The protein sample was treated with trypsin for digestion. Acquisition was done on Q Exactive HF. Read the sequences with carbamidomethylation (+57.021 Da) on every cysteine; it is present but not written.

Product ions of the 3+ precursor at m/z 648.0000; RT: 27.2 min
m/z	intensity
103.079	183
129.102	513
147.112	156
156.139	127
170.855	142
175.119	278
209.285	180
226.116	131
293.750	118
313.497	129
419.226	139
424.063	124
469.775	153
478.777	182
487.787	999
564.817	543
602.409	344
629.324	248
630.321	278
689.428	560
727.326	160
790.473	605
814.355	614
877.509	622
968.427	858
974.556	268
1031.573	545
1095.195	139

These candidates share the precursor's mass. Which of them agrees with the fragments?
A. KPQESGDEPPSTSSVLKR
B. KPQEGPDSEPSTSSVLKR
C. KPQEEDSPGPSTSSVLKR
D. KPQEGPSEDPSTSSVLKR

Answer: C (KPQEEDSPGPSTSSVLKR).

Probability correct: 0.99
Fragment assignments:
mz,ion
487.787,y9(2+)
968.427,b9
877.509,y8
814.355,b7
790.473,y7
689.428,y6
1031.573,y10
564.817,y11(2+)
602.409,y5
175.119,y1
974.556,y9
478.777,y9-18(2+)
727.326,b6
226.116,PQ internal